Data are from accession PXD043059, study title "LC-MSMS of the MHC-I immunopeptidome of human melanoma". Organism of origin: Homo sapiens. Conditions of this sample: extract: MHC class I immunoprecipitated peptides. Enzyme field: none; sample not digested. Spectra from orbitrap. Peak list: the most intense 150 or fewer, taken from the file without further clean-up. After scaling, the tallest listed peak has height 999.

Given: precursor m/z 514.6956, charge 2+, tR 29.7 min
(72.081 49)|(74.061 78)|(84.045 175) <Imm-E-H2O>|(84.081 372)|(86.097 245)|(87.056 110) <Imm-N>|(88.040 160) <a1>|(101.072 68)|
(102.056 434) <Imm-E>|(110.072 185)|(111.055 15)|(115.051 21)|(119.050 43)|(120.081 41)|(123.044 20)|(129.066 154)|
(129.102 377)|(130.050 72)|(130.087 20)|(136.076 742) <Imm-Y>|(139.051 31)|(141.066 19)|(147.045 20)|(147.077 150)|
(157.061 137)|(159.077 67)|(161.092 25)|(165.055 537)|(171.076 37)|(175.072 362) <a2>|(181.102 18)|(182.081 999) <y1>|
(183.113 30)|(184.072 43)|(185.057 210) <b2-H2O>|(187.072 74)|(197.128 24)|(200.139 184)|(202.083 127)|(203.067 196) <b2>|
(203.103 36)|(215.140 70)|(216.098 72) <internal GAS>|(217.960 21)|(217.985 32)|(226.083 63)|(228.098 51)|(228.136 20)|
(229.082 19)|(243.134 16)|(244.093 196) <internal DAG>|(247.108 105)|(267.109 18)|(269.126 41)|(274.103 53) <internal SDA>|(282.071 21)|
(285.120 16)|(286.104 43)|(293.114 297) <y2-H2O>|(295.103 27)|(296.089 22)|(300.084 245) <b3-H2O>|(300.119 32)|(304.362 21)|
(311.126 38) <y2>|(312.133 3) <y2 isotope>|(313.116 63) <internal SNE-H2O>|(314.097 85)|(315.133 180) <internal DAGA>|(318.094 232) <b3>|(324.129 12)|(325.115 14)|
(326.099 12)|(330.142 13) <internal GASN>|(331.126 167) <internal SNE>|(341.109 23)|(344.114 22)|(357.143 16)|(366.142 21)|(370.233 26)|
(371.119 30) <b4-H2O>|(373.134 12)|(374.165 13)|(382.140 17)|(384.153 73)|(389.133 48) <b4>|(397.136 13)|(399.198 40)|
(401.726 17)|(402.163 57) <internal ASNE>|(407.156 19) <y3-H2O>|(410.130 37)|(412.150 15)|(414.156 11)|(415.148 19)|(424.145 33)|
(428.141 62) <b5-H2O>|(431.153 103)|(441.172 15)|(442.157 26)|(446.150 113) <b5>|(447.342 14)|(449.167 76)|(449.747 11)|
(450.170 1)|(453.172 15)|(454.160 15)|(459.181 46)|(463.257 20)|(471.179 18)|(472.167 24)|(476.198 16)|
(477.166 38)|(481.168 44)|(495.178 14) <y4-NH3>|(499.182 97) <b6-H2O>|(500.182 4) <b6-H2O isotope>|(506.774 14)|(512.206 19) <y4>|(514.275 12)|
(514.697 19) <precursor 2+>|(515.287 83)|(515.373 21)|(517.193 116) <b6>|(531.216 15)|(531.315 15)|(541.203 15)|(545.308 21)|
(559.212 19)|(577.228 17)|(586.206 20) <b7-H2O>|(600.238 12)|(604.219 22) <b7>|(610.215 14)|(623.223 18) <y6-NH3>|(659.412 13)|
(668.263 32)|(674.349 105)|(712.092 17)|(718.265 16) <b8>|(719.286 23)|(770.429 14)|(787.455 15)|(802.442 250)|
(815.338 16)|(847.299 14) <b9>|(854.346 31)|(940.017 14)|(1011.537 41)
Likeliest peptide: DSDAGASNEY - confident, 99%
Modified residues: none
Theoretical neutral mass: 1027.3730 Da
Error: +3.5 ppm
Backbone bonds with an ion: 8 of 9
Protein match: ATP-dependent DNA helicase Q1 (RECQL, P46063)
Position in protein: 52-61
Precursor neutral mass: 1027.377 Da
Order not fixed by the main ion series: D1-S2